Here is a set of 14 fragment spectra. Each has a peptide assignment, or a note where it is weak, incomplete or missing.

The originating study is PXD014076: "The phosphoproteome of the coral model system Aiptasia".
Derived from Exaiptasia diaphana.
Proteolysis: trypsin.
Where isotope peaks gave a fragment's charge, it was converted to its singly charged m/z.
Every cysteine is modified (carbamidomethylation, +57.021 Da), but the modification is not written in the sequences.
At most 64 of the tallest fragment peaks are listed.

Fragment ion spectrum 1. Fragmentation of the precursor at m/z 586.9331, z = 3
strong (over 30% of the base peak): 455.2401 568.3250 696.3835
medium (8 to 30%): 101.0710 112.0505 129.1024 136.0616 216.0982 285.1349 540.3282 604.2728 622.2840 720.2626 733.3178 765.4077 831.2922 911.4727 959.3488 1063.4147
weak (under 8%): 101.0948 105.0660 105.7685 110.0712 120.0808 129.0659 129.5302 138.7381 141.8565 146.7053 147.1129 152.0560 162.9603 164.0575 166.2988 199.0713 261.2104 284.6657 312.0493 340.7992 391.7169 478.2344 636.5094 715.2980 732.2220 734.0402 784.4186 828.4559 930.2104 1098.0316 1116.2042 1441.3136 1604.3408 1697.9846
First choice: HFGLLQSQQGSS[Phospho]FDK
Confidence in the match: 85%
Other contenders: HFGLLQSQQGS[Phospho]SFDK (confidence 15%)
PTMs: phosphorylation on S12; Formula: C74H112N21O27P; Precursor neutral mass: 1757.777 Da
Interpreted peaks under the best match:
mz,ion
147.1129,y1
720.2626,y6
1063.4147,y9
285.1349,b2
455.2401,b4
568.3250,b5
284.6657,b5 2+
696.3835,b6
911.4727,b8
129.1024,y1-H2O
478.2344,y4-H3PO4
622.2840,y6-H3PO4
831.2922,y7-NH3
959.3488,y8-NH3
765.4077,b7-H2O
540.3282,a5
216.0982,internal QS
101.0710,imm Q
110.0712,imm H
120.0808,imm F

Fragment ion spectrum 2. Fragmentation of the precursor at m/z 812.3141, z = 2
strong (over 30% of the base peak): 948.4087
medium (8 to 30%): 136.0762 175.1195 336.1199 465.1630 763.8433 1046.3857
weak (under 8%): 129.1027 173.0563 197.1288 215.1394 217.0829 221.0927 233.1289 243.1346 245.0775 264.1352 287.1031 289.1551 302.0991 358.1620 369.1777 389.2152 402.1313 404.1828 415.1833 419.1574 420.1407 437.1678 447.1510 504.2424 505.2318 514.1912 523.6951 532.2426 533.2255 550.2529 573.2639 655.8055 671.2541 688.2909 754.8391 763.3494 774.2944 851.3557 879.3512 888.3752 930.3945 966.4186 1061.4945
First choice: YGDEIPYDS[Phospho]DVDR
Confidence in the match: 99%
PTMs: phosphorylation on S9; Formula: C66H95N16O30P; Precursor neutral mass: 1622.614 Da
Interpreted peaks:
mz,ion
175.1195,y1
389.2152,y3
504.2424,y4
1046.3857,y8
523.6951,y8 2+
221.0927,b2
336.1199,b3
465.1630,b4
573.2639,y5-H3PO4
688.2909,y6-H3PO4
851.3557,y7-H3PO4
948.4087,y8-H3PO4
1061.4945,y9-H3PO4
447.1510,b4-H2O
437.1678,a4
173.0563,internal GD
215.1394,internal EI-CO
217.0829,internal DE-CO
243.1346,internal EI
245.0775,internal DE
302.0991,internal GDE
358.1620,internal DEI
415.1833,internal GDEI
136.0762,imm Y

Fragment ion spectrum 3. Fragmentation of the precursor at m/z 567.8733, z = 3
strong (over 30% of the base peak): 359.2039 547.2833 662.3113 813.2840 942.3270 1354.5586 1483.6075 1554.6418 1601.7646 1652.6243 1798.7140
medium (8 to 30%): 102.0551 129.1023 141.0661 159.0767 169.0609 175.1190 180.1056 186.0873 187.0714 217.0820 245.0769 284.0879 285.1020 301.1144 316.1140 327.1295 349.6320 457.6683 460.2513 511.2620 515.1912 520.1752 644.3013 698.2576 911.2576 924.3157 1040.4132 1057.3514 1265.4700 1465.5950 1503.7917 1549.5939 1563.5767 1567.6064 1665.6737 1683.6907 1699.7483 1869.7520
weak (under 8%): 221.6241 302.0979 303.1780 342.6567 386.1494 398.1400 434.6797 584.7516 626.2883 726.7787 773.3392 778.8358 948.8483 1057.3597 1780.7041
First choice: M[Oxidation]HTEGS[Phospho]GDEDSTPSR
Confidence in the match: 98%
PTMs: oxidation on M1 and phosphorylation on S6; Formula: C61H97N20O33PS; Precursor neutral mass: 1700.598 Da
Interpreted peaks:
mz,ion
175.1190,y1
359.2039,y3
180.1056,y3 2+
460.2513,y4
547.2833,y5
662.3113,y6
285.1020,b2
386.1494,b3
515.1912,b4
911.2576,b8
221.6241,y4-H2O 2+
644.3013,y6-H2O
773.3392,y7-H2O
698.2576,b7-H3PO4
349.6320,b7-H3PO4 2+
813.2840,b8-H3PO4
942.3270,b9-H3PO4
1057.3514,b10-H3PO4
159.0767,internal EG-CO
169.0609,internal EG-H2O
187.0714,internal EG
217.0820,internal DE-CO
245.0769,internal DE
284.0879,internal GDE-H2O
302.0979,internal GDE
102.0551,imm E

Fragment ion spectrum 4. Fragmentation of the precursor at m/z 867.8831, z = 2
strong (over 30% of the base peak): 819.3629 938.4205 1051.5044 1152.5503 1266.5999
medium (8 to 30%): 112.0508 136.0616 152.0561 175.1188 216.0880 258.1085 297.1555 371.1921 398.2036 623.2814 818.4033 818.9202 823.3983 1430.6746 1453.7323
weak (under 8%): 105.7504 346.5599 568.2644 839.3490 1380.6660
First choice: TS[Phospho]SINTIDSLDDFAR
Confidence in the match: 55%
Other contenders: TSS[Phospho]INTIDSLDDFAR (confidence 25%); T[Phospho]SSINTIDSLDDFAR (confidence 20%)
Precursor neutral mass: 1733.752 Da
Interpreted peaks under the best match:
mz,ion
175.1188,y1
623.2814,y5
823.3983,y7
938.4205,y8
1051.5044,y9
1152.5503,y10
1266.5999,y11
568.2644,y10-NH3 2+
258.1085,b3-H3PO4
371.1921,b4-H3PO4

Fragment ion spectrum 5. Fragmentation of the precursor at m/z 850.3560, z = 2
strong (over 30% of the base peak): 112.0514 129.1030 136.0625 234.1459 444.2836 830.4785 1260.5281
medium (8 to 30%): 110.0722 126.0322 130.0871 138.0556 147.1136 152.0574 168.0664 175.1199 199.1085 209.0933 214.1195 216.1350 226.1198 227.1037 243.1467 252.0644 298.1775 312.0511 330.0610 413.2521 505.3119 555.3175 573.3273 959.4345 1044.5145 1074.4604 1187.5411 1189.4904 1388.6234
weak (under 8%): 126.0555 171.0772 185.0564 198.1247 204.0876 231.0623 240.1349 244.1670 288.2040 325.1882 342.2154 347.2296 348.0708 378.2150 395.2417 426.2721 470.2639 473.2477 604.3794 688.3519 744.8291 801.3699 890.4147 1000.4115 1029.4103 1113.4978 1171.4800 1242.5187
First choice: VNKADDS[Phospho]SDDEPLSK
Confidence in the match: 85%
Other contenders: VNKADDSS[Phospho]DDEPLSK (confidence 10%)
PTMs: phosphorylation on S7; Formula: C65H107N18O33P; Precursor neutral mass: 1698.697 Da
Interpreted peaks under the best match:
mz,ion
147.1136,y1
234.1459,y2
347.2296,y3
444.2836,y4
573.3273,y5
688.3519,y6
890.4147,y8
214.1195,b2
342.2154,b3
413.2521,b4
129.1030,y1-H2O
130.0871,y1-NH3
216.1350,y2-H2O
426.2721,y4-H2O
555.3175,y5-H2O
959.4345,y9-H3PO4
1074.4604,y10-H3PO4
1189.4904,y11-H3PO4
1260.5281,y12-H3PO4
1388.6234,y13-H3PO4
325.1882,b3-NH3
395.2417,b4-H2O
1029.4103,b10-H3PO4
801.3699,parent-H3PO4 2+
298.1775,internal PLS

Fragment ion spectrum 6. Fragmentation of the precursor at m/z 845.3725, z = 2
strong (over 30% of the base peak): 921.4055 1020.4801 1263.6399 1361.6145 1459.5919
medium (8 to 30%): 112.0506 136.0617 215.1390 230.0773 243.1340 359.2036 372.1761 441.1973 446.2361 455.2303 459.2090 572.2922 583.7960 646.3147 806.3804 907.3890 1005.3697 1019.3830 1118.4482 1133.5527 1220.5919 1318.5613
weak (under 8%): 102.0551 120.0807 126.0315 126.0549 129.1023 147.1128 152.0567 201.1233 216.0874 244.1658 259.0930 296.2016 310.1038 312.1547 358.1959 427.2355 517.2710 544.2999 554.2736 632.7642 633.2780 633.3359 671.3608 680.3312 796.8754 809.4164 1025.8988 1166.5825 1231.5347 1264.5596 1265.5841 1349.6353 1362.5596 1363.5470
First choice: LEESLVDGS[Phospho]YASPSR
Confidence in the match: 99%
PTMs: phosphorylation on S9; Formula: C68H109N18O30P; Precursor neutral mass: 1688.730 Da
Interpreted peaks:
mz,ion
359.2036,y3
446.2361,y4
517.2710,y5
680.3312,y6
1019.3830,y9
1118.4482,y10
1231.5347,y11
1318.5613,y12
243.1340,b2
372.1761,b3
459.2090,b4
572.2922,b5
671.3608,b6
806.3804,y8-H3PO4
921.4055,y9-H3PO4
1020.4801,y10-H3PO4
1133.5527,y11-H3PO4
1220.5919,y12-H3PO4
1349.6353,y13-H3PO4
441.1973,b4-H2O
215.1390,a2
544.2999,a5
201.1233,internal SL
259.0930,internal EE
102.0551,imm E

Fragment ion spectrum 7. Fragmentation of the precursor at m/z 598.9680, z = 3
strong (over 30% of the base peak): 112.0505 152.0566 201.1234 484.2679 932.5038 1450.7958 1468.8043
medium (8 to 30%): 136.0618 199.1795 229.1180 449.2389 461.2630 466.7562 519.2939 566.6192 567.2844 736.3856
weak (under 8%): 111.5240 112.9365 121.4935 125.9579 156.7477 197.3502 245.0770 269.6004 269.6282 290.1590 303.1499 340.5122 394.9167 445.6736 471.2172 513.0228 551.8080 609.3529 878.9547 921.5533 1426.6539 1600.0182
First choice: DISS[Phospho]PIGLPVSTVHHR
Confidence in the match: 70%
Other contenders: DIS[Phospho]SPIGLPVSTVHHR (confidence 15%)
Precursor neutral mass: 1793.882 Da
Interpreted peaks under the best match:
mz,ion
449.2389,y3
736.3856,y6
932.5038,y8
466.7562,y8 2+
551.8080,y10 2+
229.1180,b2
1468.8043,y14-H3PO4
201.1234,a2

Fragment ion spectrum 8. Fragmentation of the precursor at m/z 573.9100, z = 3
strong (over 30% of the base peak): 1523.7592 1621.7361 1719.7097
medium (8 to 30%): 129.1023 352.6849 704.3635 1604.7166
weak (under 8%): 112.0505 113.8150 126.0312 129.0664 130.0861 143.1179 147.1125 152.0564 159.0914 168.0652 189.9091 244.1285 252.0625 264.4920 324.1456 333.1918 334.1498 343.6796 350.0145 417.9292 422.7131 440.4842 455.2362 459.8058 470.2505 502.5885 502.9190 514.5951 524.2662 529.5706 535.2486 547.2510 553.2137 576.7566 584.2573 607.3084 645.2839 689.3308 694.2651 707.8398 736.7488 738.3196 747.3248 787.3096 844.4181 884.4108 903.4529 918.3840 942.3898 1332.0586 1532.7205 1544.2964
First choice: S[Phospho]QRTPQGT[Phospho]PHHWK
Confidence in the match: 60%
Other contenders: SQRT[Phospho]PQGT[Phospho]PHHWK (confidence 40%)
Precursor neutral mass: 1718.708 Da
Interpreted peaks under the best match:
mz,ion
147.1125,y1
333.1918,y2
470.2505,y3
607.3084,y4
704.3635,y5
352.6849,y5 2+
942.3898,y7
584.2573,y9 2+
553.2137,b4
694.2651,b11 2+
787.3096,b12 2+
129.1023,y1-H2O
130.0861,y1-NH3
844.4181,y7-H3PO4
422.7131,y7-H3PO4 2+
455.2362,b4-H3PO4
918.3840,b8-H3PO4
576.7566,b10-H3PO4 2+
645.2839,b11-H3PO4 2+
738.3196,b12-H3PO4 2+
1719.7097,parent
159.0914,imm W

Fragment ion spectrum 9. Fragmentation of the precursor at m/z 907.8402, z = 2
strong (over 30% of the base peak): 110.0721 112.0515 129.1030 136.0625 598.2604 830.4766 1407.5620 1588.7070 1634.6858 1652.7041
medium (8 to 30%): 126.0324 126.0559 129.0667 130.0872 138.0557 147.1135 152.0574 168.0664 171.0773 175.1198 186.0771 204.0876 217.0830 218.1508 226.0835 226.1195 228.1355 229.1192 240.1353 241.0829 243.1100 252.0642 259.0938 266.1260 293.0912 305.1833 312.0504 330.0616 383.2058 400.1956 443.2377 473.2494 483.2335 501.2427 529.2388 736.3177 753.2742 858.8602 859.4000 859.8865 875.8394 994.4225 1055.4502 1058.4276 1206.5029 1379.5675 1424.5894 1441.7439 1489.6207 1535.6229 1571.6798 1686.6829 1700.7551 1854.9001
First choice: DAGRES[Phospho]PTM[Oxidation]DM[Oxidation]EHQV
Confidence in the match: 90%
PTMs: phosphorylation on S6, oxidation on M9 and oxidation on M11; Formula: C67H108N21O32PS2; Precursor neutral mass: 1813.666 Da
Interpreted peaks:
mz,ion
383.2058,y3
400.1956,b4
529.2388,b5
228.1355,y2-H2O
229.1192,y2-NH3
1055.4502,y9-CH4SO
226.0835,b3-H2O
598.2604,b6-H3PO4
1058.4276,b10-H3PO4
501.2427,a5
858.8602,parent-H3PO4 2+
875.8394,parent-CH4SO 2+
110.0721,imm H

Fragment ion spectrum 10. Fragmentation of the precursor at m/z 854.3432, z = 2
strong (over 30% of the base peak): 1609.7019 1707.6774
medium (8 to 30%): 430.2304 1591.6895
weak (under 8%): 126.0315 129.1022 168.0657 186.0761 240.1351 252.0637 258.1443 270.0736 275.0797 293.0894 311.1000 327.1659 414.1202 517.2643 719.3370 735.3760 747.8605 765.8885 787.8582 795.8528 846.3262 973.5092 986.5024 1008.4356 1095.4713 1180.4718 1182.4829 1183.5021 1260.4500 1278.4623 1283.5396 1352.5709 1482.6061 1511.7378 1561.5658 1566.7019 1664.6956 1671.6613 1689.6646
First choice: KES[Phospho]TSSSSDMASPGEK
Confidence in the match: 85%
PTMs: phosphorylation on S3; Formula: C63H107N18O33PS; Precursor neutral mass: 1706.672 Da
Interpreted peaks:
mz,ion
430.2304,y4
517.2643,y5
719.3370,y7
1008.4356,y10
1095.4713,y11
1182.4829,y12
1283.5396,y13
258.1443,b2
1278.4623,b12
1561.5658,b15
129.1022,y1-H2O
1352.5709,y14-H3PO4
240.1351,b2-H2O
327.1659,b3-H3PO4
1180.4718,b12-H3PO4
1260.4500,b12-H2O
1707.6774,parent

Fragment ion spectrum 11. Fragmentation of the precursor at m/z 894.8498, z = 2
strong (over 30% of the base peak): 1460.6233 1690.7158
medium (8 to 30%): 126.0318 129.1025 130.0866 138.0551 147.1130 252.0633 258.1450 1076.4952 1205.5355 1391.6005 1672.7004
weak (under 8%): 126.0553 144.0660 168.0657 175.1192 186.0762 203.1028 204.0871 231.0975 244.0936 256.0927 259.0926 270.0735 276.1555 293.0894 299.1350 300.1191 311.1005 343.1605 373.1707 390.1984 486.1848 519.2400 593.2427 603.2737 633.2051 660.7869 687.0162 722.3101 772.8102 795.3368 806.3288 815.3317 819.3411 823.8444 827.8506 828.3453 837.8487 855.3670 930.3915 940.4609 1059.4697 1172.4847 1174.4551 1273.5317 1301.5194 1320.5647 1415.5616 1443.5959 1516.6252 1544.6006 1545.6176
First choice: TES[Phospho]ADESNRAEENEK
Confidence in the match: 99%
PTMs: phosphorylation on S3; Formula: C65H106N21O36P; Precursor neutral mass: 1787.685 Da
Interpreted peaks:
mz,ion
147.1130,y1
276.1555,y2
390.1984,y3
519.2400,y4
1076.4952,y9
1205.5355,y10
603.2737,y10 2+
1320.5647,y11
660.7869,y11 2+
1391.6005,y12
231.0975,b2
129.1025,y1-H2O
130.0866,y1-NH3
258.1450,y2-H2O
373.1707,y3-NH3
1059.4697,y9-NH3
1460.6233,y13-H3PO4
795.3368,y14-H3PO4 2+
300.1191,b3-H3PO4
486.1848,b5-H3PO4
1172.4847,b11-H3PO4
1301.5194,b12-H3PO4
1415.5616,b13-H3PO4
1544.6006,b14-H3PO4
772.8102,b14-H3PO4 2+
203.1028,a2

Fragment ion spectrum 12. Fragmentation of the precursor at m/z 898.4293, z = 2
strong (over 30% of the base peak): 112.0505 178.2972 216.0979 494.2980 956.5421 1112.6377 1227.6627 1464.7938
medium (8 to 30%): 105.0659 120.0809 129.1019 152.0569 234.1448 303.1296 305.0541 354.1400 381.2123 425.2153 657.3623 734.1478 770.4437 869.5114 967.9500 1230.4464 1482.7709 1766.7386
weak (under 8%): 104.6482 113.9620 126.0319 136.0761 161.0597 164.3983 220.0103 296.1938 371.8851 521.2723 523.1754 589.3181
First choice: SQSS[Phospho]VDGVSVLYLFSK
Confidence in the match: 85%
Other contenders: SQS[Phospho]SVDGVSVLYLFSK (confidence 10%)
PTMs: phosphorylation on S4; Formula: C77H123N18O29P; Precursor neutral mass: 1794.844 Da
Interpreted peaks under the best match:
mz,ion
234.1448,y2
381.2123,y3
494.2980,y4
657.3623,y5
770.4437,y6
869.5114,y7
956.5421,y8
1112.6377,y10
1227.6627,y11
216.0979,b2
303.1296,b3
129.1019,y1-H2O
1482.7709,y14-H3PO4
120.0809,imm F
136.0761,imm Y

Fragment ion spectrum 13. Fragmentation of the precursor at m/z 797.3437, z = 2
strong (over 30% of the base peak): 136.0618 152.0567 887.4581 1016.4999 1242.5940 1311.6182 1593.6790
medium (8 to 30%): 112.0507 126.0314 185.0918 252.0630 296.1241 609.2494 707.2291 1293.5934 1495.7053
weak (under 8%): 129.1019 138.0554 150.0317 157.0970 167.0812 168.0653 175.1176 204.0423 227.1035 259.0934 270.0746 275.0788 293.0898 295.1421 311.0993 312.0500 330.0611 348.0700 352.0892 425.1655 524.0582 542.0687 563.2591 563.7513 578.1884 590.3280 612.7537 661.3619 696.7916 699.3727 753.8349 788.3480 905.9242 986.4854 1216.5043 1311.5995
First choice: SPS[Phospho]PEEPEASQVTR
Confidence in the match: 95%
PTMs: phosphorylation on S3; Formula: C62H101N18O29P; Precursor neutral mass: 1592.673 Da
Interpreted peaks:
mz,ion
175.1176,y1
590.3280,y5
661.3619,y6
887.4581,y8
1016.4999,y9
1242.5940,y11
753.8349,y13 2+
185.0918,b2
352.0892,b3
578.1884,b5
707.2291,b6
1311.6182,y12-H3PO4
696.7916,y12-NH3 2+
167.0812,b2-H2O
609.2494,b6-H3PO4
157.0970,a2
1593.6790,parent
227.1035,internal PE
259.0934,internal EE

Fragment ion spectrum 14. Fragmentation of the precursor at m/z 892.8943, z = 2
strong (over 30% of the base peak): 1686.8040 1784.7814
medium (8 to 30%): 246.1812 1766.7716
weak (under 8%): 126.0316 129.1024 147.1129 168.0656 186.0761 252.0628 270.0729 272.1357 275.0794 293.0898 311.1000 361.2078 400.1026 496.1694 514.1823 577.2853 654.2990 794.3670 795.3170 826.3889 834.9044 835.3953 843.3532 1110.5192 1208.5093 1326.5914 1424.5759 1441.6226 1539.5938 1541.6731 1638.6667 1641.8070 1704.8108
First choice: RDQANS[Phospho]QTNLTDDVK
Confidence in the match: 75%
Other contenders: RDQANSQT[Phospho]NLTDDVK (confidence 15%)
Precursor neutral mass: 1783.774 Da
Interpreted peaks under the best match:
mz,ion
147.1129,y1
246.1812,y2
361.2078,y3
577.2853,y5
272.1357,b2
1208.5093,b10
1424.5759,b12
1539.5938,b13
1638.6667,b14
129.1024,y1-H2O
654.2990,b6-H3PO4
1110.5192,b10-H3PO4
1326.5914,b12-H3PO4
1441.6226,b13-H3PO4
1784.7814,parent